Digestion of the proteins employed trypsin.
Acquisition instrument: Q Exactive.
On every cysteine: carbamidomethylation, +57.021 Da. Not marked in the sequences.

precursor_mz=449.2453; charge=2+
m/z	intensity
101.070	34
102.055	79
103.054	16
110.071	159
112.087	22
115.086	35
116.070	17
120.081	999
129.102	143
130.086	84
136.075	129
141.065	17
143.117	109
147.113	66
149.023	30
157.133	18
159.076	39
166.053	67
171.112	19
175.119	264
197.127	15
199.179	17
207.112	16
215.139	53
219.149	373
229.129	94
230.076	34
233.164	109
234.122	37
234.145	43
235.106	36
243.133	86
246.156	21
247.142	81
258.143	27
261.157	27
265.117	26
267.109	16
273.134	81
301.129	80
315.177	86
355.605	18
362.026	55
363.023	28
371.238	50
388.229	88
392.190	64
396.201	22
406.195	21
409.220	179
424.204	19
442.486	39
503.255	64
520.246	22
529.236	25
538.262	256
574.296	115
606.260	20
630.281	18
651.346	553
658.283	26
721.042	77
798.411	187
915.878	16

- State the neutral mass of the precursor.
  The calculation (m/z − 1.00728) × 2 returns 896.476 Da.

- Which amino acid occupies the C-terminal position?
  R, arginine.

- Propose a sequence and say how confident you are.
  VFIEYAR, 0.99

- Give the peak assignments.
  y1 175.119
y2 246.156
y3 409.220
y4 538.262
y5 651.346
y6 798.411
b2 247.142
y3-NH3 392.190
y4-H2O 520.246
a2 219.149
internal YA-CO 207.112
internal IE-CO 215.139
internal FI-CO 233.164
internal YA 235.106
internal IE 243.133
internal FI 261.157
internal IEY 406.195
imm. E 102.055
imm. R-NH3 112.087
imm. F 120.081
imm. Y 136.075
Further peaks fit a co-eluting peptide: HYIDELADNVR [z=3] - b2 301.129, y3 388.229, y4 503.255, b4 529.236, y5 574.296, b5 658.283